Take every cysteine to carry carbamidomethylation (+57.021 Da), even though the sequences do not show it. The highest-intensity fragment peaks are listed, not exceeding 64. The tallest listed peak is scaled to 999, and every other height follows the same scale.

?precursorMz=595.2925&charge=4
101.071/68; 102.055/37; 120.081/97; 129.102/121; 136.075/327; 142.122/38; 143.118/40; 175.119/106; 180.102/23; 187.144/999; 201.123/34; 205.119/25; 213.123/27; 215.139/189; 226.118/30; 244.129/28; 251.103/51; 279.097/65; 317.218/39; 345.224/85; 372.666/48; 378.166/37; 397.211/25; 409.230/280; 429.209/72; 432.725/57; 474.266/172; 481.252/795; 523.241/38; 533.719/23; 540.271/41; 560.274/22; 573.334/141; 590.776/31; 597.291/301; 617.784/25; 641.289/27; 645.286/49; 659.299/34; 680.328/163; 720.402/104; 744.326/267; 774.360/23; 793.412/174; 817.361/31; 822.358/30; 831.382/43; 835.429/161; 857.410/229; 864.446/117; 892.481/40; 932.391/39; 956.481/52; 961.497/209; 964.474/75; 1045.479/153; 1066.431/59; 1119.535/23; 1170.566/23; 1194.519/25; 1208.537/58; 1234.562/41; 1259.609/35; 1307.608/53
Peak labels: 175.119 -> y1; 409.230 -> y3; 205.119 -> y3++; 540.271 -> y4; 597.291 -> y5; 744.326 -> y6; 372.666 -> y6++; 857.410 -> y7; 429.209 -> y7++; 956.481 -> y8; 1119.535 -> y9; 560.274 -> y9++; 1234.562 -> y10; 617.784 -> y10++; 215.139 -> b2; 1259.609 -> b12; 523.241 -> y4-NH3; 680.328 -> y6-CH4SO; 793.412 -> y7-CH4SO; 397.211 -> y7-CH4SO++; 892.481 -> y8-CH4SO; 1170.566 -> y10-CH4SO; 187.144 -> a2; 244.129 -> internal-DK; 251.103 -> internal-DY-CO; 279.097 -> internal-DY; 378.166 -> internal-VDY; 102.055 -> imm. E; 136.075 -> imm. Y
Best candidate: TIIDKSSENGVDYVIM[+15.9949]GMPHR 0.99
Mods: oxidation on M16
Precursor mass error: +0.1 ppm
Explained intensity: 55%
Backbone bonds with an ion: 10 of 20
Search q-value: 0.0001
Protein match: 2-oxoglutarate dehydrogenase complex component E1 (OGDH, Q02218)
Protein positions: 292-312
Species: Homo sapiens
Measured neutral mass: 2377.141 Da

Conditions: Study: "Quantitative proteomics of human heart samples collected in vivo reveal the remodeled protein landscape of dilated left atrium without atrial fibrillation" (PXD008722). Sampled organism(s): Homo sapiens. Conditions of this sample: material: right atrium biopsy; clinical group: mitral valve regurgitation; fraction: 9. The proteins were cleaved with trypsin. Acquisition details: instrument Q Exactive, fragmentation HCD.